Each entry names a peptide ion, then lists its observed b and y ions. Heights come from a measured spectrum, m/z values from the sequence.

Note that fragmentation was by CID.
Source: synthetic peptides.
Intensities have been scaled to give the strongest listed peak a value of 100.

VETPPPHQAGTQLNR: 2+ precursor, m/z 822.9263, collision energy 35
-----
289.162: 1% = y2
330.166: 1% = b3
380.209: 1% = y7^2
427.219: 1% = b4
479.243: 1% = b9^2
512.768: 2% = y9^2
524.271: 1% = b5
530.305: 1% = y4
558.278: 1% = b11^2
561.294: 5% = y10^2
609.821: 14% = y11^2
621.324: 1% = b6
622.307: 1% = b12^2
631.352: 1% = y5
658.347: 100% = y12^2
678.849: 1% = b13^2
688.374: 4% = y6
708.871: 22% = y13^2
758.383: 3% = b7
759.411: 7% = y7
773.392: 1% = y14^2
886.442: 2% = b8
887.469: 5% = y8
957.479: 1% = b9
1014.500: 1% = b10
1024.528: 1% = y9
1115.548: 1% = b11
1121.581: 4% = y10
1218.634: 10% = y11
1243.607: 1% = b12
1315.687: 5% = y12
1356.691: 1% = b13
1416.734: 1% = y13
1470.734: 1% = b14
-----

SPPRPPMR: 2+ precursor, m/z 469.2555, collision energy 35
-----
175.119: 51% = y1
185.092: 16% = b2
250.636: 1% = y4^2
268.153: 1% = b5^2
282.145: 1% = b3
306.159: 4% = y2
316.679: 2% = b6^2
328.687: 1% = y5^2
377.213: 36% = y6^2
382.200: 3% = b7^2
403.212: 11% = y3
425.739: 38% = y7^2
438.246: 46% = b4
500.265: 100% = y4
535.299: 2% = b5
632.352: 1% = b6
656.366: 21% = y5
753.419: 18% = y6
763.392: 97% = b7
850.472: 1% = y7
-----

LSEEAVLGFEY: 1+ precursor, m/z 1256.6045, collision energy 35
-----
458.192: 1% = y3
459.209: 2% = b4
515.214: 1% = y4
530.246: 5% = b5
628.298: 29% = y5
629.314: 26% = b6
727.366: 11% = y6
742.398: 32% = b7
798.403: 8% = y7
799.420: 22% = b8
927.446: 4% = y8
946.488: 88% = b9
1056.488: 4% = y9
1075.531: 100% = b10
1143.520: 1% = y10
-----

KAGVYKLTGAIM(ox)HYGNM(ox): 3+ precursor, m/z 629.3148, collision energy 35
-----
200.139: 1% = b2
257.161: 1% = b3
260.150: 1% = b5^2
280.096: 3% = y2
319.124: 1% = y5^2
324.197: 1% = b6^2
337.118: 5% = y3
356.229: 3% = b4
380.739: 4% = b7^2
392.641: 1% = y6^2
431.263: 2% = b8^2
449.183: 2% = y7^2
459.774: 2% = b9^2
484.702: 2% = y8^2
495.293: 5% = b10^2
500.181: 12% = y4
513.213: 2% = y9^2
519.293: 5% = b5
551.835: 6% = b11^2
563.736: 6% = y10^2
620.278: 8% = y11^2
625.352: 1% = b12^2
637.240: 5% = y5
647.388: 5% = b6
684.326: 5% = y12^2
693.882: 20% = b13^2
760.472: 6% = b7
765.858: 7% = y13^2
775.413: 19% = b14^2
784.275: 15% = y6
803.924: 16% = b15^2
815.392: 4% = y14^2
843.903: 37% = y15^2
860.946: 54% = b16^2
861.519: 54% = b8
879.421: 100% = y16^2
897.359: 6% = y7
918.541: 1% = b9
968.396: 3% = y8
989.578: 2% = b10
1025.418: 6% = y9
1102.662: 1% = b11
1126.466: 4% = y10
1239.550: 2% = y11
1249.697: 1% = b12
1386.756: 1% = b13
-----

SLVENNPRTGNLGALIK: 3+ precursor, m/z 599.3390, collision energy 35
-----
187.144: 1% = y3^2
201.123: 6% = b2
251.173: 1% = y5^2
260.197: 1% = y2
300.192: 3% = b3
373.281: 1% = y3
393.248: 1% = y8^2
429.234: 2% = b4
444.318: 1% = y4
455.741: 1% = b8^2
501.340: 1% = y5
506.265: 1% = b9^2
521.822: 2% = y10^2
543.277: 2% = b5
570.348: 7% = y11^2
591.797: 1% = b11^2
614.424: 1% = y6
627.370: 3% = y12^2
648.339: 1% = b12^2
657.320: 1% = b6
684.391: 7% = y13^2
712.368: 1% = b14^2
728.466: 2% = y7
748.913: 41% = y14^2
754.373: 1% = b7
768.910: 2% = b15^2
785.488: 3% = y8
798.447: 100% = y15^2
825.452: 1% = b16^2
886.536: 1% = y9
910.474: 1% = b8
1011.522: 1% = b9
1042.637: 1% = y10
1068.543: 1% = b10
1139.690: 1% = y11
1182.586: 1% = b11
1253.732: 1% = y12
1295.670: 1% = b12
1352.692: 1% = b13
1423.729: 1% = b14
-----

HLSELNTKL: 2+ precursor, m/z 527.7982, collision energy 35
-----
234.116: 3% = b4^2
238.147: 1% = y4^2
251.150: 67% = b2
260.197: 9% = y2
338.182: 3% = b3
347.680: 1% = b6^2
359.211: 1% = y6^2
361.245: 7% = y3
398.203: 6% = b7^2
459.269: 1% = y8^2
462.251: 12% = b8^2
467.225: 11% = b4
475.287: 5% = y4
580.309: 14% = b5
588.372: 10% = y5
694.352: 29% = b6
717.414: 7% = y6
795.400: 50% = b7
804.446: 100% = y7
917.530: 21% = y8
923.495: 7% = b8
-----

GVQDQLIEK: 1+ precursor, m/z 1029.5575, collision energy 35
-----
285.156: 1% = b3
389.239: 21% = y3
400.183: 18% = b4
502.324: 49% = y4
528.241: 19% = b5
630.382: 84% = y5
641.325: 100% = b6
745.409: 45% = y6
754.409: 71% = b7
873.468: 31% = y7
883.452: 56% = b8
972.536: 3% = y8
-----

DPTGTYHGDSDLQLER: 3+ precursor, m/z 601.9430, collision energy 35
-----
175.119: 2% = y1
209.126: 1% = y3^2
213.087: 9% = b2
273.156: 2% = y4^2
304.162: 6% = y2
314.135: 9% = b3
329.698: 3% = y5^2
371.156: 2% = b4
386.667: 3% = b7^2
387.211: 1% = y6^2
415.177: 3% = b8^2
417.246: 19% = y3
430.727: 2% = y7^2
472.204: 6% = b5
472.691: 6% = b9^2
516.207: 5% = b10^2
516.751: 3% = y9^2
545.304: 26% = y4
573.720: 11% = b11^2
585.281: 7% = y10^2
630.262: 10% = b12^2
635.267: 1% = b6
658.388: 10% = y5
666.813: 9% = y11^2
694.292: 9% = b13^2
717.336: 16% = y12^2
745.847: 100% = y13^2
750.834: 3% = b14^2
772.326: 2% = b7
773.415: 4% = y6
796.371: 86% = y14^2
815.355: 5% = b15^2
829.348: 1% = b8
844.897: 1% = y15^2
860.447: 6% = y7
944.374: 1% = b9
975.474: 1% = y8
1031.406: 1% = b10
1032.496: 6% = y9
1146.433: 2% = b11
1169.555: 1% = y10
1259.517: 1% = b12
1387.576: 1% = b13
-----